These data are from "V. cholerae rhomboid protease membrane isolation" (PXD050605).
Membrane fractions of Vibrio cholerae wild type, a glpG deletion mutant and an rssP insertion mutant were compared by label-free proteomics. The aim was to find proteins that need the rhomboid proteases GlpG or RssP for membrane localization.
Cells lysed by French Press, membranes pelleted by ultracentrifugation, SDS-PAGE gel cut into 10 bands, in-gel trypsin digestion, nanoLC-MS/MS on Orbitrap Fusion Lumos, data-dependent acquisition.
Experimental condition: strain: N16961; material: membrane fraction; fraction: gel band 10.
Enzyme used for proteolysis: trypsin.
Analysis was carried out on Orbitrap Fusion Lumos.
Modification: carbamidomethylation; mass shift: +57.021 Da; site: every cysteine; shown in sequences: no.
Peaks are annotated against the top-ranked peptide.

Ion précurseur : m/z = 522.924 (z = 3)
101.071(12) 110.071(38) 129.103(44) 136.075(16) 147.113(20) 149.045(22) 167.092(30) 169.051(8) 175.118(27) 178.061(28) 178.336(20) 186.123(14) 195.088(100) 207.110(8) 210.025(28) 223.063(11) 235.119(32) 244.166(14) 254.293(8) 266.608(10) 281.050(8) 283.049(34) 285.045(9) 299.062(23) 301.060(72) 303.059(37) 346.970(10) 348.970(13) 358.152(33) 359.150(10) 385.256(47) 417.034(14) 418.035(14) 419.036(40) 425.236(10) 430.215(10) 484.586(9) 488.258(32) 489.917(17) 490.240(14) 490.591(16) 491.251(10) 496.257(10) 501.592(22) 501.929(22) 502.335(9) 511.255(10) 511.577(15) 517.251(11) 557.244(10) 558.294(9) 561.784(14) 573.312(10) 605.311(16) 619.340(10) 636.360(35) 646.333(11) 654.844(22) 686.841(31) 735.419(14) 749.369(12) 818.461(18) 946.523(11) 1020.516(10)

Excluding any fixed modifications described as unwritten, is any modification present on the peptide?
Yes, list oxidation on M7.

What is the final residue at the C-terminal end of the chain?
Arginine (R).

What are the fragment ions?
- imm Q, 101.071
- imm H, 110.071
- imm Y, 136.075
- a2, 167.092
- y1, 175.118
- b2, 195.088
- b3, 358.152
- y3, 385.256
- precursor-64^3, 501.592
- precursor-64^3 isotope, 501.929
- precursor-17^3, 517.251
- b5, 557.244
- y10-64^2, 573.312
- y10^2, 605.311
- y5-17, 619.340
- y5, 636.360
- y11-64^2, 654.844
- y11^2, 686.841
- y6, 735.419
- y7-64, 818.461
- y8-64, 946.523

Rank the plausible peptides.
GHYAQQM[+15.9949]VNHPLR - 99%

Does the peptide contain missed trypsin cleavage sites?
Missed cleavages: none.

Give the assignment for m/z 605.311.
m/z 605.311 corresponds to y10^2, i.e. the last 10 residues (AQQMVNHPLR), charge 2+.